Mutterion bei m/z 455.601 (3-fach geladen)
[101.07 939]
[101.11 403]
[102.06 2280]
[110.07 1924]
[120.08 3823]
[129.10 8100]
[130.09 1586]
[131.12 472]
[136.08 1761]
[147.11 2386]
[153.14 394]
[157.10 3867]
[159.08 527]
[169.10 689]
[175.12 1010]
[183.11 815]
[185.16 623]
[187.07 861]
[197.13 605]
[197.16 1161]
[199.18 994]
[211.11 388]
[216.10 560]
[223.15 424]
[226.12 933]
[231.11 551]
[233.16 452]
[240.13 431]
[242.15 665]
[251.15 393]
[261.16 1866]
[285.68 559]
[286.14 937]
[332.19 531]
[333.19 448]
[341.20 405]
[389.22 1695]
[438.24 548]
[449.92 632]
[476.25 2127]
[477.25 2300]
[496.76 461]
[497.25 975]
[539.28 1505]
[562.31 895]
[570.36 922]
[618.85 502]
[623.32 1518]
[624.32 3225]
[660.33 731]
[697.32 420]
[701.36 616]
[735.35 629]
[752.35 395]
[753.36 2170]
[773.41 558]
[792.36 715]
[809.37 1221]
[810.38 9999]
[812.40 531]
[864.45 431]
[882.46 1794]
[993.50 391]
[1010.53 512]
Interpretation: KIIQSAK[Carbamidomethyl]TGSFK
Match confidence: 0.75
Next best: none
Observed mass: 1363.781 Da
Assignments: 101.07 -> Q immonium, 101.11 -> a1, 120.08 -> F immonium, 129.10 -> y1-H2O, 130.09 -> y1-NH3, 147.11 -> y1, 211.11 -> y4-NH3++, 233.16 -> b4-H2O++, 285.68 -> b5++, 389.22 -> y7-H2O++, 449.92 -> precursor-NH3+++, 496.76 -> y9-H2O++, 497.25 -> y9-NH3++, 539.28 -> y5, 562.31 -> y10++, 570.36 -> b5, 618.85 -> y11++, 864.45 -> y8-H2O, 882.46 -> y8, 993.50 -> y9-NH3, 1010.53 -> y9

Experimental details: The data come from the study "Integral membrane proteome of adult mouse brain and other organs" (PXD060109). Sample organism: Mus musculus. The digest was prepared with trypsin.